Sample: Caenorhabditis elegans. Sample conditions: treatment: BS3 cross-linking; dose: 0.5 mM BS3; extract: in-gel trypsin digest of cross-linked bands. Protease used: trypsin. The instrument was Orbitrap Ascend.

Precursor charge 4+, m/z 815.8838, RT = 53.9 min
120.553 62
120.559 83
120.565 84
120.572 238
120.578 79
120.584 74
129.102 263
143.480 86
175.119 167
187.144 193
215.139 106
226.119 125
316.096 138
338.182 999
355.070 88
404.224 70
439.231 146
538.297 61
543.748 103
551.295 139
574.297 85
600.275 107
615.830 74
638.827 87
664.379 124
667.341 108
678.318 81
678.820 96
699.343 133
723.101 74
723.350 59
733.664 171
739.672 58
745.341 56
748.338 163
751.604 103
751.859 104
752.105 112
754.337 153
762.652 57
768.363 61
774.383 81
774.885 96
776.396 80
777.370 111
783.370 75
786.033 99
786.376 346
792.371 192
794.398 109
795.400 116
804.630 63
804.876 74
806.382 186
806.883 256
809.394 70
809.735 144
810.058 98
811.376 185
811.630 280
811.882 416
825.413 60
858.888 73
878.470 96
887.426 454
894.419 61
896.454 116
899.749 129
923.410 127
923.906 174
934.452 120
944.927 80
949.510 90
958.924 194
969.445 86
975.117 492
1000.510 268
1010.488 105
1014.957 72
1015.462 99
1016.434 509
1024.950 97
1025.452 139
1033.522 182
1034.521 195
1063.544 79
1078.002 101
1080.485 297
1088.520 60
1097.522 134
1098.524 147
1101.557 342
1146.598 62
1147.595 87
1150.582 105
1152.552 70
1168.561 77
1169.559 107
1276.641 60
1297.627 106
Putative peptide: AADDRNETGRPATPTM[Dioxidation]EADKTLTSVFDYR
Certainty: 90%
Not ruled out: nothing close
Modifications: dioxidation on M16
Elemental formula: C135H214N40O52S
Intensity explained: 46%
Bonds covered: 16 of 28
Taxon: Caenorhabditis elegans
Precursor neutral mass: 3259.506 Da
Order taken from the database: A1-D3, D4-R10, P11-T13, P14-T15, F26-D27
Marked peaks:
  175.119 y1 +R
  338.182 y2 +Y
  600.275 y4 +FD
  699.343 y5 +V
  786.376 y6 +S
  887.426 y7 +T
  1000.510 y8 +L
  1101.557 y9 +T
  751.604 y26++++
  543.748 b10++
  678.318 b13++ +PAT
  777.370 b15++ +PT
  858.888 b16++ +M[Dioxidation]
  923.410 b17++ +E
  958.924 b18++ +A
  1016.434 b19++ +D
  1080.485 b20++ +K
  754.337 b21+++ +T
  975.117 b27+++
  768.363 y6-H2O
  944.927 y16-NH3++
  811.376 precursor-H2O++++
  811.630 precursor-NH3++++
  678.820 b13++ isotope
  751.859 y26++++ isotope
  752.105 y26++++ 2nd isotope
  811.882 precursor-NH3++++ isotope
  923.906 b17++ isotope